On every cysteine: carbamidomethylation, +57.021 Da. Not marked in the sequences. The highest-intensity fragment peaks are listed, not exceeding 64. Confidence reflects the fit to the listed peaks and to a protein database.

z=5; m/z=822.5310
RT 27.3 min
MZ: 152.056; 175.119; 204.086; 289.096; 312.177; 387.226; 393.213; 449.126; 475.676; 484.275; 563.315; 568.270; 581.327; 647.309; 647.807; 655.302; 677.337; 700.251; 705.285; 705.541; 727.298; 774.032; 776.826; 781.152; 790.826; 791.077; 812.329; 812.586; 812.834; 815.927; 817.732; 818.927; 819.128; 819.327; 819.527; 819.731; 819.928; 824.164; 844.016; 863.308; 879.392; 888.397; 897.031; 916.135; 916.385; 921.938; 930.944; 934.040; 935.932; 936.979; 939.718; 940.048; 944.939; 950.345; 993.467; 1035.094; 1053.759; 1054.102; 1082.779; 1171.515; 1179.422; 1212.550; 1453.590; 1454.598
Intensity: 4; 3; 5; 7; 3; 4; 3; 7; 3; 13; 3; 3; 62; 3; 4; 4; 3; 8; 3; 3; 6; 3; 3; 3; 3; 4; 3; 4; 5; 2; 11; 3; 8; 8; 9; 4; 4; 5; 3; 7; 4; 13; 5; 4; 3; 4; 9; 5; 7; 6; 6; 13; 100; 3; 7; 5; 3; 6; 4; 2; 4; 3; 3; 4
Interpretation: CGACPPGYSGN(+0.98)GIQCTDVDECKEVPDACFNHNGEHR (80%)
Assigned peaks:
175.119	y1
289.096	b3
312.177	y2
449.126	b4
700.251	b7
727.298	y12^2+
776.826	y13^2+
818.927	precursor-H2O^5+
819.128	precursor-NH3^5+
819.327	precursor-NH3^5+ iso1
819.527	precursor-NH3^5+ iso2
819.731	precursor-NH3^5+ iso3
863.308	b8
897.031	y22^3+
939.718	y23^3+
940.048	y23^3+ iso1
950.345	b9
1053.759	y27^3+
1054.102	y27^3+ iso1
1082.779	y28^3+
1179.422	b12
1453.590	y12
1454.598	y12 iso1

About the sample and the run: The proteins were cleaved with trypsin. The data were collected using HCD fragmentation.